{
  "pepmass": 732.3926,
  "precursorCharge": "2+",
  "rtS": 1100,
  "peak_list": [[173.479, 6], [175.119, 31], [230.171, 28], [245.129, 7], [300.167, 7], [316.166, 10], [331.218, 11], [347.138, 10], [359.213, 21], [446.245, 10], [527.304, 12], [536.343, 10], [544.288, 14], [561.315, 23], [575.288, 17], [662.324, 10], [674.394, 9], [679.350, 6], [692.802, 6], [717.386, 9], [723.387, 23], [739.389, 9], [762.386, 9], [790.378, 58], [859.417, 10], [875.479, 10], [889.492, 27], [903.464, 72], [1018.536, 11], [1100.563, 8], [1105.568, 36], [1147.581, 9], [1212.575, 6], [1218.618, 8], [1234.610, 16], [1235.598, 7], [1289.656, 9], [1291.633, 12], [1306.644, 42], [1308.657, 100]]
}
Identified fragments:
175.12  y1+
230.17  cleaved tag
245.13  int PF
300.17  y3-NH3+
316.17  int PFA
331.22  a1+
359.21  b1+
446.25  b2+
544.29  y5-NH3+
561.32  y5+
575.29  b3+
662.32  b4+
674.39  y6+
723.39  precursor-H2O++
762.39  a5+
790.38  b5+
889.49  y8+
903.46  b6+
1018.54  y9+
1105.57  y10+
1147.58  b8+
1218.62  b9+
1289.66  b10+
Best hit: (+229.16)-ESESQLPFAAR
How sure: confident
Mods: a TMT 6/10/11-plex tag on the N-terminus
Formula: C61[13C]4H103N16[15N]O21
Monoisotopic mass: 1462.7619 Da
Precursor error: +6.0 ppm
Share of listed intensity explained: 62%
Bonds covered: 9 of 10
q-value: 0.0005
Protein: EF-hand domain-containing protein (CHLRE_17g718900v5, A0A2K3CQ62)
Protein positions: 1045-1055
Precursor neutral mass: 1462.771 Da

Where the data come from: This sample is of Chlamydomonas reinhardtii origin. The sample: material: extracellular vesicles from culture medium. The enzyme used for digestion was trypsin. Acquisition: HCD on Orbitrap Fusion.